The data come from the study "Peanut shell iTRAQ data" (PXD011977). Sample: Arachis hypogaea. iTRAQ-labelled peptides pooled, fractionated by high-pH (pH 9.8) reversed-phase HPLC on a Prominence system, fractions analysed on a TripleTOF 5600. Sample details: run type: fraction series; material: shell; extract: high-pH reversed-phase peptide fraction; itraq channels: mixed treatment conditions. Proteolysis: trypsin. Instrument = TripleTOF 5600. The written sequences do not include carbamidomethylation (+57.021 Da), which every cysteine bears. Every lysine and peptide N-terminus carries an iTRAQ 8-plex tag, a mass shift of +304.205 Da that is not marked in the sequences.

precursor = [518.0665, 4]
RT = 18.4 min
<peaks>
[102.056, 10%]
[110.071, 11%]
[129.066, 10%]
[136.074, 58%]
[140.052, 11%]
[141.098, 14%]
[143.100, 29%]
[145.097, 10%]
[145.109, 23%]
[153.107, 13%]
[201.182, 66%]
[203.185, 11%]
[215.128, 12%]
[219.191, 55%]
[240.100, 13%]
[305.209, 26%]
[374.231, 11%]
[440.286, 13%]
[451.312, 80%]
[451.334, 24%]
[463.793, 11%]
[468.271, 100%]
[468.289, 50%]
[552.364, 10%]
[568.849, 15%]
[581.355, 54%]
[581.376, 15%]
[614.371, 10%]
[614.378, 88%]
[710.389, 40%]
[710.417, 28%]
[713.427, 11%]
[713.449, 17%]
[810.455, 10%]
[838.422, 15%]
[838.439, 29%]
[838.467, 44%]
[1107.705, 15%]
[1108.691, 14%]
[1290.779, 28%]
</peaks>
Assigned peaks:
intact tag 305.209
y(1) 451.312
b(6)(2+) 463.793
y(2) 552.364
b(8)(2+) 568.849
b(10) 1290.779
Plausible peptides:
#1 ITRPPGPIPGINTK (strong, 90%)
Modified residues: only the fixed ones
Formula: C80[13C]14H161N25[15N]2O24
Precursor error: -12.0 ppm
Explained intensity: 15%
Measured neutral mass: 2068.237 Da